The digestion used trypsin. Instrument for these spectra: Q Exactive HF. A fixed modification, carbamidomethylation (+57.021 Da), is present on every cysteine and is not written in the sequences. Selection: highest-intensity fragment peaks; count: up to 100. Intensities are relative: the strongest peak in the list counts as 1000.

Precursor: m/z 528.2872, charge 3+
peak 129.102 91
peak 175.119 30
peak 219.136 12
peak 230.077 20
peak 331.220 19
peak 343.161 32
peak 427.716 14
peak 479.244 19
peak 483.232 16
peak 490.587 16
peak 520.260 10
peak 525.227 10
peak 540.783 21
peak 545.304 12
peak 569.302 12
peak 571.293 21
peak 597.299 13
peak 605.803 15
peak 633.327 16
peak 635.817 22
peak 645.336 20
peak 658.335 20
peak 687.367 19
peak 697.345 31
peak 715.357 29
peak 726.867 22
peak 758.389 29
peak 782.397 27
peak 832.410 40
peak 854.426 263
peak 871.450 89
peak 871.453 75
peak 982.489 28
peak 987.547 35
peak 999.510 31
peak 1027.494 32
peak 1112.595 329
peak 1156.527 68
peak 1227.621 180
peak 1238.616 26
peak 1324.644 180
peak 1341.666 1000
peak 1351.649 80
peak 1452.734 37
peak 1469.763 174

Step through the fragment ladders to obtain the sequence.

The precursor ion (m/z 528.2872, charge 3+) has a neutral mass of 1581.840 Da.

Stepping through the y ions from the C-terminus, beginning from water plus a proton (19.018):
y1 175.119: +156.101 = R
y2 331.220: +156.101 = R
y 871.453: +540.233 = an open gap
y 999.510: +128.057 = Q
y 1112.595: +113.085 = L/I
y 1227.621: +115.026 = D
y 1341.666: +114.045 = N
y 1469.763: +128.097 = K
Whole peptide (MH+) minus the last y ion: 113.08 = L/I

Reading, N- to C-terminus: LKNDLQ<540.233>RR (unresolved stretches are given as masses). Any L could be I.

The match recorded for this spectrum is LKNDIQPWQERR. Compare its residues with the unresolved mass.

540.233 = PWQE (calculated 540.233)
Whole peptide: calculated 1581.838 Da, measured 1581.840.

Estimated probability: 0.99
Annotated peaks: 175.119: y1, 230.077: int(ND), 331.220: y2, 343.161: int(NDI), 427.716: y6-NH3^2+, 571.293: y4-NH3, 605.803: y9-NH3^2+, 697.345: int(PWQER), 726.867: y11-NH3^2+, 854.426: y6-NH3, 871.453: y6, 982.489: y7-NH3, 999.510: y7, 1112.595: y8, 1227.621: y9, 1324.644: y10-NH3, 1341.666: y10, 1452.734: y11-NH3, 1469.763: y11